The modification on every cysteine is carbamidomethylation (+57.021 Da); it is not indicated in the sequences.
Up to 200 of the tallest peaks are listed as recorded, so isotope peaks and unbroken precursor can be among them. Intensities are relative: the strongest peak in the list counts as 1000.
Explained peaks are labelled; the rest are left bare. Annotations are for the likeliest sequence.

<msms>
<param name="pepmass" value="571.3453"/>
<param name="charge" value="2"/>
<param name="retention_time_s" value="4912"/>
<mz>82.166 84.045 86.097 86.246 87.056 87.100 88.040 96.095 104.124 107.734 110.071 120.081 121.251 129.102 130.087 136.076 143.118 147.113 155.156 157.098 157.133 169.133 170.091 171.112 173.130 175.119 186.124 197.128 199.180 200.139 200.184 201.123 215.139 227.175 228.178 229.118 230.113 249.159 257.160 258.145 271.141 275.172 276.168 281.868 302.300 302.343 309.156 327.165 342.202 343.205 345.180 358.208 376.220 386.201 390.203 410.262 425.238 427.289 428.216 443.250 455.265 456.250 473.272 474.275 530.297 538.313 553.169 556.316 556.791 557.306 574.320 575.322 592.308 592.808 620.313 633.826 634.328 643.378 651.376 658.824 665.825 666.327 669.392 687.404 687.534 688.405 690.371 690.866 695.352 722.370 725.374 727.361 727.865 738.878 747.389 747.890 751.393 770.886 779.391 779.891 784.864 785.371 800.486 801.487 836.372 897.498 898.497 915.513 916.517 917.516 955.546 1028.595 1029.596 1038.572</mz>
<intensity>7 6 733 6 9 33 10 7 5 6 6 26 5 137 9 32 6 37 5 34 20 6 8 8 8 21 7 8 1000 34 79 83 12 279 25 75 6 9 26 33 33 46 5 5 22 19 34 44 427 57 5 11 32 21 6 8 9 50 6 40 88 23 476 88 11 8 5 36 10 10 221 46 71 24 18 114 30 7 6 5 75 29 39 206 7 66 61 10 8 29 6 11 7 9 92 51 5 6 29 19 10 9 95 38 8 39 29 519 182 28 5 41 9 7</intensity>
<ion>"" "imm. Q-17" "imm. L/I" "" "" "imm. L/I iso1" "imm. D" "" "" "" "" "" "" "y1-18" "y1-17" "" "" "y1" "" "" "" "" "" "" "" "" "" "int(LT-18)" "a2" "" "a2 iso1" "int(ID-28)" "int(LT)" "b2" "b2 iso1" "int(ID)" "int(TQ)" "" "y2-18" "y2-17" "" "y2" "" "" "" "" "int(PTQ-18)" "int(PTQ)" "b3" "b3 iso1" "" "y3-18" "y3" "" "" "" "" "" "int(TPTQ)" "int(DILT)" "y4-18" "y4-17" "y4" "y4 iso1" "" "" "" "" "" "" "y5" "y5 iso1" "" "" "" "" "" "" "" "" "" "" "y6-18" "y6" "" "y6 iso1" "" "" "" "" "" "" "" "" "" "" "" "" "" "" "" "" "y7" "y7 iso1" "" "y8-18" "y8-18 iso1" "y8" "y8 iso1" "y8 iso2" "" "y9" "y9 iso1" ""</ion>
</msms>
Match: LIDILTPTQK
Confidence: 0.99
Molecular formula: C52H92N12O16
Theoretical neutral mass: 1140.6754 Da
Mass error: +0.5 ppm
Cleavages seen: 9 of 9
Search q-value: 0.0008
Stretches of unproven order: none

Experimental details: The proteins had been digested by trypsin.